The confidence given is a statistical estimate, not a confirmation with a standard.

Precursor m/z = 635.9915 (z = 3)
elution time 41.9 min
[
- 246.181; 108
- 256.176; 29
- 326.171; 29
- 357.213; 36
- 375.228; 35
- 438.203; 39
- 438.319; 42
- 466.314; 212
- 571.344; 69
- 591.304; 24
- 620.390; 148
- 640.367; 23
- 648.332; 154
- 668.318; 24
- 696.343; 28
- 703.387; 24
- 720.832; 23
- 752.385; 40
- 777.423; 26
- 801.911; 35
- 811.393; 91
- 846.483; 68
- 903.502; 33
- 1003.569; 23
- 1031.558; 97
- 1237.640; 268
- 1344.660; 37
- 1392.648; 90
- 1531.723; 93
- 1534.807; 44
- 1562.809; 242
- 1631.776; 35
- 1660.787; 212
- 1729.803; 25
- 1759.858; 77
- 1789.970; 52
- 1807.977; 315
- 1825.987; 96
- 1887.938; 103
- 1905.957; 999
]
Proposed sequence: RVPLPGPEGQHS[+79.9663]PVEVK, 99%
Modified residues: phosphorylation on S12
Error: +0.9 ppm
Matched intensity: 71%
Bonds covered: 10 of 16
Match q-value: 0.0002
Protein match: Caskin-1-like (LOC113072583, A0A6P6MXM5)
Position in protein: 1181-1197
Peak assignments:
  246.181 y2
  375.228 y3
  571.344 y5
  438.203 y7++
  720.832 y13++
  256.176 b2
  466.314 b4
  620.390 b6
  846.483 b8
  903.502 b9
  1031.558 b10
  668.318 b12++
  1531.723 b14
  1660.787 b15
  1759.858 b16
  357.213 y3-H2O
  640.367 y6-H3PO4
  777.423 y7-H3PO4
  1237.640 b12-H3PO4
  1562.809 b15-H3PO4
  438.319 a4
  1003.569 a10
  1905.957 precursor
  326.171 PVE internal

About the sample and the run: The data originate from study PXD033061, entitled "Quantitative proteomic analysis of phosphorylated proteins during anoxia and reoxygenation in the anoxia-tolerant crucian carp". This one is from Carassius carassius. Sample details: material: brain; extract: phosphopeptides (TiO2 enrichment). Proteolytic enzyme: trypsin. The instrument was Q Exactive.